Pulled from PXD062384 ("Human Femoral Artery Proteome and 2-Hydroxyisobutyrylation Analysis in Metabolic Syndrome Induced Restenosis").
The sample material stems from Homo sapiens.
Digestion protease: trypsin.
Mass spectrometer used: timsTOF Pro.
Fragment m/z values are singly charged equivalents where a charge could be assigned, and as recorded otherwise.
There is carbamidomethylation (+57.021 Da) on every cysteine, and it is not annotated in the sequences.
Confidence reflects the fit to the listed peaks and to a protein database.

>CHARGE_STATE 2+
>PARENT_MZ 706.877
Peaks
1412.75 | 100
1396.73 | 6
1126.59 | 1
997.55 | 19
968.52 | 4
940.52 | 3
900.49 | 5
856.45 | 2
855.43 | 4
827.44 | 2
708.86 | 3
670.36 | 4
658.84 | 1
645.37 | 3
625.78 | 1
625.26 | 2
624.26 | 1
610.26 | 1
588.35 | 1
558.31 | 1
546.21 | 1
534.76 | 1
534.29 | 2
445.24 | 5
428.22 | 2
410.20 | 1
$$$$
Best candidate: RIPSTDANLPSGGK
Assignment confidence: 60%
Precursor neutral mass: 1411.739 Da
Fragment annotation: 1412.75 p+, 445.24 y5+, 968.52 b9+, 855.43 b8+, 670.36 b6+, 940.52 a9+, 428.22 b8++